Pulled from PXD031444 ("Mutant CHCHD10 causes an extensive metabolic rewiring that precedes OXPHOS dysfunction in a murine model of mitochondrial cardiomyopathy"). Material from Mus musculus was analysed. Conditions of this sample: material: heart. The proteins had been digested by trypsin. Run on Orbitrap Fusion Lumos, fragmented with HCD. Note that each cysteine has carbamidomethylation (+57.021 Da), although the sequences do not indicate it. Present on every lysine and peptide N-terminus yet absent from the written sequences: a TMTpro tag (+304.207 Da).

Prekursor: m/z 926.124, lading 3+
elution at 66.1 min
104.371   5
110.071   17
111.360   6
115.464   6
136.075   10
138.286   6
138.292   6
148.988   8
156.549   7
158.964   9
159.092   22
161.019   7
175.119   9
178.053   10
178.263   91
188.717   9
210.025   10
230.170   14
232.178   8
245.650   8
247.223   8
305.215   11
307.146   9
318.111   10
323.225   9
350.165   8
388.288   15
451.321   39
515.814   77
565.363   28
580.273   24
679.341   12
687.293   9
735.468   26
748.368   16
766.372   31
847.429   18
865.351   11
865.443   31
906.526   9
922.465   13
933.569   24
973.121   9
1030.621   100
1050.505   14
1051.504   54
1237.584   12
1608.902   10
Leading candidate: CDVSVGEWTM(+15.99)CTPPTGINK (prob. 99%)
Modifications: oxidation on M10 | Chemical formula: C106[13C]14H192N26[15N]4O38S3 | Calculated monoisotopic mass: 2775.3527 Da | Cleavages seen: 12 of 18 | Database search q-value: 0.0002
Ions assigned:
m/z 451.321: y1+
m/z 565.363: y2+
m/z 735.468: y4+
m/z 933.569: y6+
m/z 1030.621: y7+
m/z 515.814: y7++
m/z 580.273: b2+
m/z 679.341: b3+
m/z 766.372: b4+
m/z 865.443: b5+
m/z 922.465: b6+
m/z 1051.504: b7+
m/z 1237.584: b8+
m/z 748.368: b4-H2O+
m/z 847.429: b5-H2O+
m/z 159.092: imm. W
m/z 305.215: intact tag